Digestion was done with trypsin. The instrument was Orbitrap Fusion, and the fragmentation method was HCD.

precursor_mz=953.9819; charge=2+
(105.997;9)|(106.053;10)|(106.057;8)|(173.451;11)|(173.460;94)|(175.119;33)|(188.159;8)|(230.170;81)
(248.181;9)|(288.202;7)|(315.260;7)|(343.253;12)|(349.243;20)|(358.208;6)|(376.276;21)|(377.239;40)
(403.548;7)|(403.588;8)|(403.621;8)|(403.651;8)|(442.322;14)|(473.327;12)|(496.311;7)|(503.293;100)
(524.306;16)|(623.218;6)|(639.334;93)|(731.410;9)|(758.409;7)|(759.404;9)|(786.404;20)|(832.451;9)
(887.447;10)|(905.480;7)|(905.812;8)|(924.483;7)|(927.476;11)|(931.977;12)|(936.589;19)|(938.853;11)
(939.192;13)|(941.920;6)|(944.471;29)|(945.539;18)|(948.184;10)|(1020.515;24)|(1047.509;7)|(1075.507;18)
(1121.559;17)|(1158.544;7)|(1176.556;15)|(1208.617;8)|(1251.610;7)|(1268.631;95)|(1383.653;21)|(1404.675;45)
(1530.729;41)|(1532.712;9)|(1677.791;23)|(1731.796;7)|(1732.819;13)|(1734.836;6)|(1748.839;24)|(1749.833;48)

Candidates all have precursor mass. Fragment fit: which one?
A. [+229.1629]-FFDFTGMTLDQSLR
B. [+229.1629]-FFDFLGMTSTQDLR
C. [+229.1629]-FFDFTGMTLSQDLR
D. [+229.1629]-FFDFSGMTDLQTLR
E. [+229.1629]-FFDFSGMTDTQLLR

Choice A ([+229.1629]-FFDFTGMTLDQSLR). The b and y ions that match come to 20 for A, 11 for B, 18 for C, 11 for D and 11 for E.

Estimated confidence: confident, 99%
Explained peaks: 503.293 y(4), 1268.631 y(11), 639.334 b(3), 230.170 tag ion, 1404.675 b(10), 1530.729 y(13), 377.239 b(1), 175.119 y(1), 944.471 b(6), 1020.515 y(9), 1383.653 y(12), 349.243 a(1), 786.404 b(4), 1075.507 b(7), 1121.559 y(10), 524.306 b(2), 1176.556 b(8), 887.447 b(5), 1532.712 b(11), 832.451 y(7), 731.410 y(6), 496.311 a(2), 1158.544 b(8)-H2O, 1047.509 a(7), 1251.610 y(11)-NH3, 288.202 y(2), 758.409 a(4), 358.208 y(3)-NH3